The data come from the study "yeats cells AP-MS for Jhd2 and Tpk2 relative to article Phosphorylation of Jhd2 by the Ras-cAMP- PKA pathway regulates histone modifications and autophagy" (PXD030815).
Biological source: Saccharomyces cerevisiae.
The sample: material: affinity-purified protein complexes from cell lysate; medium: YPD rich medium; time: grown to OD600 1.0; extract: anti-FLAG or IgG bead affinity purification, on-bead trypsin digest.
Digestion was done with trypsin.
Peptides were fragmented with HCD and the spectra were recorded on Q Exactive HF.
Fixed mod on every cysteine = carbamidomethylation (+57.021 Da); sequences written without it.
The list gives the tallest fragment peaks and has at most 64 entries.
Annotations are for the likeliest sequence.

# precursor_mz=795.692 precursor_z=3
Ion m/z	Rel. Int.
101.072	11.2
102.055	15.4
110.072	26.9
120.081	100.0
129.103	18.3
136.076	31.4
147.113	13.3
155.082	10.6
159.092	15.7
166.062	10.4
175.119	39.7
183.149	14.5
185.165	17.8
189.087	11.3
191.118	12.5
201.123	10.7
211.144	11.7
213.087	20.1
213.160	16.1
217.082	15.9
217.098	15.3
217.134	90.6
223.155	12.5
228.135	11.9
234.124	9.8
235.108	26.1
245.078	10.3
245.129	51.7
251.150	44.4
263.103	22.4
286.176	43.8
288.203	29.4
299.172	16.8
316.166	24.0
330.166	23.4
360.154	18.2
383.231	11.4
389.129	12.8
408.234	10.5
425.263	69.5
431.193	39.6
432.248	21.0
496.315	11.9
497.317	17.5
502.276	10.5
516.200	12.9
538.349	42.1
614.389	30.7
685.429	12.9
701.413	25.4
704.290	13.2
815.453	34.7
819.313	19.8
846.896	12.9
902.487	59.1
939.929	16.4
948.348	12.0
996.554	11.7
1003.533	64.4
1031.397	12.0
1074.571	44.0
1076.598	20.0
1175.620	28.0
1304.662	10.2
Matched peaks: 175.119 y1 +R, 288.203 y2 +I, 425.263 y3 +H, 538.349 y4 +I, 701.413 y5 +Y, 815.453 y6 +N, 408.234 y6++, 902.487 y7 +S, 1003.533 y8 +T, 1074.571 y9 +A, 1175.620 y10 +T, 1304.662 y11 +E, 846.896 y15++, 939.929 y17++ +AD, 263.103 b2 +FD, 360.154 b3 +P, 235.108 a2, 189.087 int TS, 213.087 int DP, 217.082 int DT, 217.134 int PF-CO, 223.155 int IH-CO, 245.078 int DE, 245.129 int PF, 251.150 int IH, 316.166 int PFA, 389.129 int DTGD, 431.193 int DPFA, 102.055 immonium E, 110.072 immonium H, 120.081 immonium F, 136.076 immonium Y
Match: FDPFADTGDDETATSNYIHIR (confidence 99%)
Elemental formula: C104H149N27O38; Theoretical neutral mass: 2384.0557 Da; Matched intensity: 68%; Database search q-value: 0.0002; Taxon: Saccharomyces cerevisiae